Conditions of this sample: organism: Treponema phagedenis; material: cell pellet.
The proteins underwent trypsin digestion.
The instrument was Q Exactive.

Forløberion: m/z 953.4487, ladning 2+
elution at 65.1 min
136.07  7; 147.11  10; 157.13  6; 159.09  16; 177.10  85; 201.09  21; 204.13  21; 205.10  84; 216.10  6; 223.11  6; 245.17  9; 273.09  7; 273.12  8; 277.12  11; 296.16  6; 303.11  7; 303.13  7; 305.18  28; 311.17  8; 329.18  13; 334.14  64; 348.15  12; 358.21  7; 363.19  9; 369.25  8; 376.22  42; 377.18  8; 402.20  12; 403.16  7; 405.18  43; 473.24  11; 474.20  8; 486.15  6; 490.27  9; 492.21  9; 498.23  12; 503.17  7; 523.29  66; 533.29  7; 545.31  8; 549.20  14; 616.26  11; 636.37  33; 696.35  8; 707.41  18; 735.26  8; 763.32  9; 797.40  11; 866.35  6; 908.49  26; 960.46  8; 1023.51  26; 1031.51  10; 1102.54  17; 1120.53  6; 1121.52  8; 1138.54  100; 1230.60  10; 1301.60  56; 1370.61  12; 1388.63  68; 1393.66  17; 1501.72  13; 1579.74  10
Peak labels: 136.07 = Imm-Y, 147.11 = y1, 177.10 = a2, 201.09 = internal EA, 204.13 = y2, 205.10 = b2, 273.12 = internal SNA, 277.12 = internal FE, 305.18 = y3, 334.14 = b3, 348.15 = internal FEA, 358.21 = y4-18, 376.22 = y4, 377.18 = a4, 405.18 = b4, 523.29 = y5, 636.37 = y6, 707.41 = y7, 866.35 = b8-17, 908.49 = y9, 1023.51 = y10, 1120.53 = y11-18, 1121.52 = y11-17, 1138.54 = y11, 1301.60 = y12, 1370.61 = y13-18, 1388.63 = y13, 1501.72 = y14
Call: GFEALSYN(deam)DSNALFATGK
Confidence: 0.99
Mods: deamidation on N8
Molecular formula: C85H124N20O30
From protein: Probable sugar-binding periplasmic protein (FUT82_15225, A0A0B7GUY2)
Precursor neutral mass: 1904.883 Da
Order not fixed by the main ion series: G1-F2, S10-N11